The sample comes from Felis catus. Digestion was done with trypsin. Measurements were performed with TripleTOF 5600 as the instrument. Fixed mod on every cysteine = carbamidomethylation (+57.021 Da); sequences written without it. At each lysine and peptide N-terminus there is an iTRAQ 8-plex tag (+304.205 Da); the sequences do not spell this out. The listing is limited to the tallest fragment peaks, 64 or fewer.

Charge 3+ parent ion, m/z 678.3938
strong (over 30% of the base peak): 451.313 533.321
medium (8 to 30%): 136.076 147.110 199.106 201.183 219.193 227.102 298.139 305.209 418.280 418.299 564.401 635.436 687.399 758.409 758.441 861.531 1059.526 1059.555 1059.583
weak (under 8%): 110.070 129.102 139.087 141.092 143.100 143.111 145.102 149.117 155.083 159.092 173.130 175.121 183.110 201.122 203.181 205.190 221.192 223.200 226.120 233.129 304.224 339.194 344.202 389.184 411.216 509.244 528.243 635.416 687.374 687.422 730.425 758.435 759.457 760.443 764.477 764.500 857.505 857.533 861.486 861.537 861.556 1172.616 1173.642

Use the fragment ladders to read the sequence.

Precursor m/z = 678.3938, charge = 3+, neutral mass = 2032.160 Da.

We read the y series from the C-terminus, starting from water plus a proton (19.018):
y1 451.313: +432.295 = K(+304.21)
y2 564.401: +113.088 = L/I
y3 635.436: +71.035 = A
y4 764.477: +129.041 = E
y5 861.537: +97.060 = P
The whole peptide (MH+) lies 1171.63 above the last y ion, matching residues not identified by this step

b-ion ladder, read starting at the N-terminus, from a single proton (1.007):
b1 418.299: +417.292 = L/I with the terminal +304.21
b2 533.321: +115.022 = D
b4 687.399: +154.078 = possibly G + P (order not shown)
b5 758.435: +71.036 = A
b6 857.505: +99.070 = V
b8 1059.555: +202.050 = possibly D + S (order not shown)

b 1059.555 plus y 861.537 differs from the neutral mass plus two protons by 113.08 = L/I

Result: LD(154.078 Da)AV(202.050 Da)LPEALK, incomplete where a mass is shown. I and L are not distinguished.

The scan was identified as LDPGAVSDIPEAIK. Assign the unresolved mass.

Gap 154.078 -> PG (154.074)
Gap 202.050 -> SD (202.059)
Peptide mass: 2032.167 Da (calculated).

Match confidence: 0.99
Ions assigned: 533.321 b2, 451.313 y1, 418.299 b1, 1059.555 b8, 564.401 y2, 298.139 int(PEA), 635.436 y3, 687.399 b4, 861.537 y5, 764.477 y4, 758.435 b5, 857.505 b6, 226.120 int(PGA)